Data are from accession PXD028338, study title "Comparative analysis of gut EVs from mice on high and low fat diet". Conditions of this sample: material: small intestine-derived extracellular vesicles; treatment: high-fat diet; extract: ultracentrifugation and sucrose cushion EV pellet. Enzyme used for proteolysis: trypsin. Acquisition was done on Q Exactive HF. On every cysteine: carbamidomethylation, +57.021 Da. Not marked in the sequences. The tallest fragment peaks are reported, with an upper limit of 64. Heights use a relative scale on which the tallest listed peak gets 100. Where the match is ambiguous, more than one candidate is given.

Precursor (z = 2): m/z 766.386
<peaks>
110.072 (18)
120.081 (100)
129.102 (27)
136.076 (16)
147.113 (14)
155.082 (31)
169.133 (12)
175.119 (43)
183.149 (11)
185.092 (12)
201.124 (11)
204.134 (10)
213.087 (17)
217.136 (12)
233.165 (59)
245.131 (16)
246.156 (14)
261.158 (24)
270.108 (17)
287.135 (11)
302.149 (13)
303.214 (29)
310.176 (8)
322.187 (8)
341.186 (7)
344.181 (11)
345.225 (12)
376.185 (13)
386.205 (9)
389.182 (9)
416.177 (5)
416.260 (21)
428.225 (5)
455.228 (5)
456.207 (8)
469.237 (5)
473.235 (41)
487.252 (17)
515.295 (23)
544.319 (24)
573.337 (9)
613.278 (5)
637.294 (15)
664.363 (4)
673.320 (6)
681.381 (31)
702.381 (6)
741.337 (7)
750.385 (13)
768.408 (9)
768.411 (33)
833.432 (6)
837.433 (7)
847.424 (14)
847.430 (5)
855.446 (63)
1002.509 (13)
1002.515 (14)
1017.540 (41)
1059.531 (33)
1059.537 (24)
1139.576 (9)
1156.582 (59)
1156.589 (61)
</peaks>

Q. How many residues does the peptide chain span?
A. Residues: 14.

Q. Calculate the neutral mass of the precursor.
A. The value is 1530.757 Da, the product of (m/z − 1.00728) and 2.

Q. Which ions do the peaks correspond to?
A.
- 175.119: y1 +R
- 246.156: y2 +A
- 345.225: y3 +V
- 416.260: y4 +A
- 544.319: y5 +Q
- 681.381: y6 +H
- 768.411: y7 +S
- 855.446: y8 +S
- 428.225: y8++
- 1002.509: y9 +F
- 1059.531: y10 +G
- 1156.582: y11 +P
- 261.158: b2 +FL
- 376.185: b3 +D
- 473.235: b4 +P
- 837.433: y8-H2O
- 455.228: b4-H2O
- 233.165: a2
- 155.082: internal-PG
- 185.092: internal-DP-CO
- 213.087: internal-DP
- 270.108: internal-DPG
- 302.149: internal-PGF
- 389.182: internal-PGFS
- 110.072: H immonium
- 120.081: F immonium

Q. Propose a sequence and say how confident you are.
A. FLDPGFSSHQAVAR (99%)

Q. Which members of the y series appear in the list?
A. y1, y2, y3, y4, y5, y6, y7, y8, y9, y10 and y11.

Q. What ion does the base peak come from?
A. At m/z 120.081 the ion is F immonium, which denotes the immonium ion of phenylalanine.